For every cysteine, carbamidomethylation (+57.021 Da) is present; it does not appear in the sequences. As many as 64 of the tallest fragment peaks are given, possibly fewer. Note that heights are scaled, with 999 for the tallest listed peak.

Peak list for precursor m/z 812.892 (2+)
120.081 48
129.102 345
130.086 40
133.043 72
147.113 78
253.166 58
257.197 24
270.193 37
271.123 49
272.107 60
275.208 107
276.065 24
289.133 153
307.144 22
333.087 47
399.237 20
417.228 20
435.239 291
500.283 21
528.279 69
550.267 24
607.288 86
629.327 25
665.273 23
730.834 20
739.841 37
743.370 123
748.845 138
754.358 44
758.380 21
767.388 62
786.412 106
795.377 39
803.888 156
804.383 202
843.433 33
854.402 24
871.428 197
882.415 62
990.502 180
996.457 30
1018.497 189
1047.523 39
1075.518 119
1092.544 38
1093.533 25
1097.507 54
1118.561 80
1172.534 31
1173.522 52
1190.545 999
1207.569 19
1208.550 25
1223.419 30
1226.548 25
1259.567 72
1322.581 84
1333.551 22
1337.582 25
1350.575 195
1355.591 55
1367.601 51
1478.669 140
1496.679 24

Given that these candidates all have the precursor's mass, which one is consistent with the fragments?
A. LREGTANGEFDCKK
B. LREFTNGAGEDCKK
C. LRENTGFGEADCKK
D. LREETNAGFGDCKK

Choose D, LREETNAGFGDCKK. In terms of matched b and y ions, the counts are 13 for A, 13 for B, 13 for C and 23 for D.

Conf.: 99%
Assigned peaks: 120.08 imm. F, 129.10 y1-H2O+, 130.09 y1-NH3+, 133.04 imm. C(cam), 147.11 y1+, 253.17 b2-NH3+, 257.20 y2-H2O+, 270.19 b2+, 275.21 y2+, 276.07 DC internal, 289.13 CK internal, 333.09 GDC internal, 399.24 b3+, 417.23 y3-H2O+, 435.24 y3+, 500.28 a4+, 528.28 b4+, 550.27 y4+, 607.29 y5+, 629.33 b5+, 730.83 b13-H2O++, 739.84 b13++, 743.37 b6+, 754.36 y6+, 803.89 prec-H2O++, 804.38 prec-NH3++, 843.43 a8+, 854.40 b8-NH3+, 871.43 b8+, 882.42 y8+, 990.50 a9+, 996.46 y9+, 1018.50 b9+, 1047.52 a10+, 1075.52 b10+, 1097.51 y10+, 1172.53 b11-H2O+, 1173.52 b11-NH3+, 1190.55 b11+, 1226.55 y11+, 1322.58 a12+, 1333.55 b12-NH3+, 1337.58 y12-H2O+, 1350.58 b12+, 1355.59 y12+, 1478.67 b13+